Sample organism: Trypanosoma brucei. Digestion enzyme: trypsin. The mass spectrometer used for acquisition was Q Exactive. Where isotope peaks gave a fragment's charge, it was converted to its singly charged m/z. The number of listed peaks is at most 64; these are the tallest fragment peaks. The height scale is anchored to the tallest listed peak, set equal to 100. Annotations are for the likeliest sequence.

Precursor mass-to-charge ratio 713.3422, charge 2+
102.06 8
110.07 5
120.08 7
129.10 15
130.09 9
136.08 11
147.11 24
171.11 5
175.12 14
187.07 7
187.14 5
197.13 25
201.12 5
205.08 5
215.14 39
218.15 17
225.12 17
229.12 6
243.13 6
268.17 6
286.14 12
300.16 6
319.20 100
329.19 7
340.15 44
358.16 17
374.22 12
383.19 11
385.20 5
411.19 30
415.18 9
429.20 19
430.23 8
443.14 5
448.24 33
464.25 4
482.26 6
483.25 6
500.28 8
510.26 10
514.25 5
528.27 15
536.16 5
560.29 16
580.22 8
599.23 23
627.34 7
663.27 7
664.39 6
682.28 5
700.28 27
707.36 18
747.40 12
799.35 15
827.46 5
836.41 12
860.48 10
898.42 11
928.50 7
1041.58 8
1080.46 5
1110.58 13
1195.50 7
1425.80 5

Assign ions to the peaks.
147.11 -> y1+ +K, 218.15 -> y2+ +A, 319.20 -> y3+ +T, 448.24 -> y4+ +E, 599.23 -> y5+ +C[+47.9847], 700.28 -> y6+ +T, 799.35 -> y7+ +V, 898.42 -> y8+ +V, 243.13 -> b2+ +EL, 358.16 -> b3+ +D, 429.20 -> b4+ +A, 528.27 -> b5+ +V, 627.34 -> b6+ +V, 827.46 -> b8+ +VT, 129.10 -> y1-H2O+, 130.09 -> y1-NH3+, 201.12 -> y2-NH3+, 430.23 -> y4-H2O+, 682.28 -> y6-H2O+, 225.12 -> b2-H2O+, 340.15 -> b3-H2O+, 411.19 -> b4-H2O+, 510.26 -> b5-H2O+, 102.06 -> a1+, 215.14 -> a2+, 500.28 -> a5+, 171.11 -> internal-AV, 187.07 -> internal-DA, 229.12 -> internal-LD, 286.14 -> internal-DAV, 300.16 -> internal-LDA

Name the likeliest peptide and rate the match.
1. ELDAVVVTC[+47.9847]ETAK 0.90

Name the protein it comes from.
Sodium stibogluconate resistance protein (Tb07.27E10.660, Q57ZF5), residues 248 to 260.

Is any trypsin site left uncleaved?
It has none.